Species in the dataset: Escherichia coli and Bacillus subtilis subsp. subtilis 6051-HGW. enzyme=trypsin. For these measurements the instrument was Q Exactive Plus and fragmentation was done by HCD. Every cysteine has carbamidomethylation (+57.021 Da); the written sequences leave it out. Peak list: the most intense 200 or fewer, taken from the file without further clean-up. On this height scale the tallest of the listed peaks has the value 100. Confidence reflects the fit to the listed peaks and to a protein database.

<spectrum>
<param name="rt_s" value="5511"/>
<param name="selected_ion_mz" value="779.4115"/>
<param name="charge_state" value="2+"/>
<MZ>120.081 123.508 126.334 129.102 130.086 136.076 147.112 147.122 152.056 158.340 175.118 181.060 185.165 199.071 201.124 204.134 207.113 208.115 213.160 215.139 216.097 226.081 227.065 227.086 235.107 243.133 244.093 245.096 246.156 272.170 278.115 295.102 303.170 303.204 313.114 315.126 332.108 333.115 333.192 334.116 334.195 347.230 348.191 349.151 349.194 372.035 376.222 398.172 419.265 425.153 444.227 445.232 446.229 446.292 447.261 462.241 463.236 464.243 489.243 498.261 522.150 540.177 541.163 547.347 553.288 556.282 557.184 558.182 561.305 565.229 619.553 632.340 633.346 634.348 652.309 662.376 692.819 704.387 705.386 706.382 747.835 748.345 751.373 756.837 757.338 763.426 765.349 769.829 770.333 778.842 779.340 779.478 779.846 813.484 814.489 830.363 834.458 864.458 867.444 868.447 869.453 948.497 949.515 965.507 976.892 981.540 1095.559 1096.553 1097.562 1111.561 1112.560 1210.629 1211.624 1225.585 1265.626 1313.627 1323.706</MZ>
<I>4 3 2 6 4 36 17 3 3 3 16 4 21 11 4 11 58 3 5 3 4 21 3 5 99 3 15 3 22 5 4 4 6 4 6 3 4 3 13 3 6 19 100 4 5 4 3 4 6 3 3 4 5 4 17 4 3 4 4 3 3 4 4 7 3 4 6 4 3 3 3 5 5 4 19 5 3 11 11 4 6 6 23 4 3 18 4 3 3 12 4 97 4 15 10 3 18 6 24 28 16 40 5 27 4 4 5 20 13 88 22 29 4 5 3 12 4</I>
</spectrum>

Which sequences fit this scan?
AYLVYNATDTVTVK (confident)

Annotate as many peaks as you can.
147.112: y1 +K | 347.230: y3 +TV | 446.292: y4 +V | 547.347: y5 +T | 662.376: y6 +D | 763.426: y7 +T | 834.458: y8 +A | 948.497: y9 +N | 1111.561: y10 +Y | 556.282: y10²⁺ | 1210.629: y11 +V | 1323.706: y12 +L | 235.107: b2 +AY | 348.191: b3 +L | 447.261: b4 +V | 129.102: y1-H2O | 130.086: y1-NH3 | 207.113: a2 | 419.265: a4 | 185.165: int(LV-CO) | 201.124: int(TV) | 213.160: int(LV) | 278.115: int(YN) | 349.151: int(YNA) | 376.222: int(YLV) | 136.076: Y immonium | 208.115: a2 isotope | 349.194: b3 isotope | 1112.560: y10 isotope | 1211.624: y11 isotope

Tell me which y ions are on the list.
y1, y3, y4, y5, y6, y7, y8, y9, y10, y11 and y12.

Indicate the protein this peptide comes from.
Colicin I receptor (cirA, P17315, Escherichia coli), residues 398 to 411.